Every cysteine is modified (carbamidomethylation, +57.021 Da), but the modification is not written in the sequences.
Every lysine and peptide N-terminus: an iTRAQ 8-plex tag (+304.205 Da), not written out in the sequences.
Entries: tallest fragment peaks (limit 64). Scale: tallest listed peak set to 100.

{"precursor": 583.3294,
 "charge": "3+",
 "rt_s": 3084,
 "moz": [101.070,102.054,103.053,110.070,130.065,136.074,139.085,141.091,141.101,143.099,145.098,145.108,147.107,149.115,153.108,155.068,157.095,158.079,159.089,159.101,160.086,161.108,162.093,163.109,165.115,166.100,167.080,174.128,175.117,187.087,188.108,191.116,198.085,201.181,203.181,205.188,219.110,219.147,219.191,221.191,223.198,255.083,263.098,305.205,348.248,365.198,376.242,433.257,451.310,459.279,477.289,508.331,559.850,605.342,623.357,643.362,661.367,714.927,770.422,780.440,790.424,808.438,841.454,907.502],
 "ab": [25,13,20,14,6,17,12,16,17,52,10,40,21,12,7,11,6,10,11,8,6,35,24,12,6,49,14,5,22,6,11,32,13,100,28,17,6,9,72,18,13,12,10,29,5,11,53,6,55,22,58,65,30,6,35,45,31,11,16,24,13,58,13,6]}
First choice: ATPSFVAFDGK [high]
Mods: only the fixed ones
Formula: C67[13C]14H126N18[15N]2O22
Precursor error: -5.8 ppm
Share of listed intensity explained: 37%
Backbone bonds with an ion: 9 of 10
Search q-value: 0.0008
From protein: Hsc70Cb, isoform G (Hsp110, M9MSL3)
Position in protein: 34-44
Protein's organism: Drosophila melanogaster
Peak assignments: y1 = 451.31; y2 = 508.33; y3 = 623.36; y4 = 770.42; y5 = 841.45; b1 = 376.24; b2 = 477.29; b4 = 661.37; b5 = 808.44; b6 = 907.50; y3-H2O = 605.34; b2-H2O = 459.28; b4-H2O = 643.36; b5-H2O = 790.42; a1 = 348.25; a5 = 780.44; cleaved tag = 305.21

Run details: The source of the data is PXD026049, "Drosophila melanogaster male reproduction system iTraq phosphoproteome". Species of origin: Drosophila melanogaster. Male reproductive systems (testis, accessory gland, ejaculatory duct and bulb) dissected; proteins extracted, digested, iTRAQ-labelled, phosphopeptides enriched with TiO2; LC-MS/MS on Q Exactive HF. Proteins were proteolysed with trypsin. The mass spectrometer used was Q Exactive HF, with HCD as the fragmentation method.